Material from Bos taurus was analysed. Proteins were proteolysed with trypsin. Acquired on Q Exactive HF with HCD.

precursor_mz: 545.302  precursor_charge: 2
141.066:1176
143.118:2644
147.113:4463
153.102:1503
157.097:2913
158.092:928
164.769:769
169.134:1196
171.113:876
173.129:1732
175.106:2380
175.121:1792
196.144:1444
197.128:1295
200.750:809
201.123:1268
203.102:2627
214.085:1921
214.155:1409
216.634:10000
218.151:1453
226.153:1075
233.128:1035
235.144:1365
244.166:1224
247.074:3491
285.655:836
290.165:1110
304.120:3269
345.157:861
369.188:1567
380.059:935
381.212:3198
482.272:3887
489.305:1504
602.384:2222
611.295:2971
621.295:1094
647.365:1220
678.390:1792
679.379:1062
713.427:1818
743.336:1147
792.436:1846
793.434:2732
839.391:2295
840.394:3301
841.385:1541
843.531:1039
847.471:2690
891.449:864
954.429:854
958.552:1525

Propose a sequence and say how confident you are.
MDIQLTQLK, 0.99

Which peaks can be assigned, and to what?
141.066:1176 n/a
143.118:2644 n/a
147.113:4463 y1
153.102:1503 n/a
157.097:2913 n/a
158.092:928 n/a
164.769:769 n/a
169.134:1196 n/a
171.113:876 n/a
173.129:1732 n/a
175.106:2380 n/a
175.121:1792 n/a
196.144:1444 n/a
197.128:1295 n/a
200.750:809 n/a
201.123:1268 n/a
203.102:2627 n/a
214.085:1921 n/a
214.155:1409 n/a
216.634:10000 n/a
218.151:1453 n/a
226.153:1075 n/a
233.128:1035 n/a
235.144:1365 n/a
244.166:1224 n/a
247.074:3491 b2
285.655:836 n/a
290.165:1110 n/a
304.120:3269 n/a
345.157:861 n/a
369.188:1567 n/a
380.059:935 n/a
381.212:3198 n/a
482.272:3887 n/a
489.305:1504 y4
602.384:2222 y5
611.295:2971 n/a
621.295:1094 n/a
647.365:1220 n/a
678.390:1792 n/a
679.379:1062 n/a
713.427:1818 y6-NH3
743.336:1147 n/a
792.436:1846 n/a
793.434:2732 n/a
839.391:2295 n/a
840.394:3301 n/a
841.385:1541 n/a
843.531:1039 y7
847.471:2690 n/a
891.449:864 n/a
954.429:854 n/a
958.552:1525 y8

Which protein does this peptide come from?
Vacuolar protein sorting 13 homolog C (VPS13C, E1BPX1), residues 1806 to 1814.

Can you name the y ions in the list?
y1, y4, y5, y7 and y8.

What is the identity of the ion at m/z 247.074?
m/z 247.074 represents b2, namely the first 2 residues (MD), charge 1+.